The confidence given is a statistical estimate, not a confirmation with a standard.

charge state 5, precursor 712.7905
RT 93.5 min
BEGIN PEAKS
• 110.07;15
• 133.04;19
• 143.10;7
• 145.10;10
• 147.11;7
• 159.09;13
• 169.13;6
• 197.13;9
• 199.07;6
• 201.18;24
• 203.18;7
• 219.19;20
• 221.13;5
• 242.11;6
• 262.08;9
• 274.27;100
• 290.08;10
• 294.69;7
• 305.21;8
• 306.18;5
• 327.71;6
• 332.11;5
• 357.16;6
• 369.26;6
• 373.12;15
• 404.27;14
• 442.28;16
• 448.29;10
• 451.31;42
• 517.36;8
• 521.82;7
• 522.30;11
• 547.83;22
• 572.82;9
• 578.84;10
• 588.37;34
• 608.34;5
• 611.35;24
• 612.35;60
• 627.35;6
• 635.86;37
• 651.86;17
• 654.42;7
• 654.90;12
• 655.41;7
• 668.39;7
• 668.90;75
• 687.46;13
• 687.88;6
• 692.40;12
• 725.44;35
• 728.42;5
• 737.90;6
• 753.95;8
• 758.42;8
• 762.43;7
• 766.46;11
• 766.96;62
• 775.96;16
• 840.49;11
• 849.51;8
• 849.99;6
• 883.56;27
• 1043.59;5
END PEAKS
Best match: [iTRAQ8plex]-K[iTRAQ8plex]IEDELITFVC[Carbamidomethyl]ETASATC[Carbamidomethyl]PVVHK[iTRAQ8plex] - 99%
Molecular formula: C136[13C]21H259N38[15N]3O47S2
Share of listed intensity explained: 55%
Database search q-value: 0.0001
Protein match: Collagen alpha-1(XIV) chain (COL14A1, Q05707)
Protein positions: 1200-1222
Peak annotations: 668.90 b6++ | 766.96 b8-H2O++ | 612.35 b5++ | 451.31 y1+ | 725.44 b7++ | 588.37 y2+ | 883.56 y5+ | 547.83 b4++ | 133.04 immonium C(cam) | 651.86 y9++ | 442.28 y5++ | 775.96 b8++ | 110.07 immonium H | 522.30 y6++ | 840.49 b9-H2O++ | 290.08 int(C[Carbamidomethyl]E) | 197.13 int(PV) | 572.82 y7++ | 262.08 int(TC[Carbamidomethyl]) | 849.51 b9++ | 305.21 whole tag | 294.69 y2++ | 737.90 y11++ | 369.26 b1++ | 169.13 int(PV-CO) | 357.16 int(C[Carbamidomethyl]PV) | 1043.59 y6+ | 608.34 y8++

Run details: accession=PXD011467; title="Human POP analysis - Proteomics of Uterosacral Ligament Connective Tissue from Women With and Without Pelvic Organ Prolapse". Sample: Homo sapiens. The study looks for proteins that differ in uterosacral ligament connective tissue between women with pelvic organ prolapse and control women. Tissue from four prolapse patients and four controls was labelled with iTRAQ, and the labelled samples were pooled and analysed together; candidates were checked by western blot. The sample: material: uterosacral ligament connective tissue. Digestion protease: trypsin. Instrument for these spectra: Q Exactive.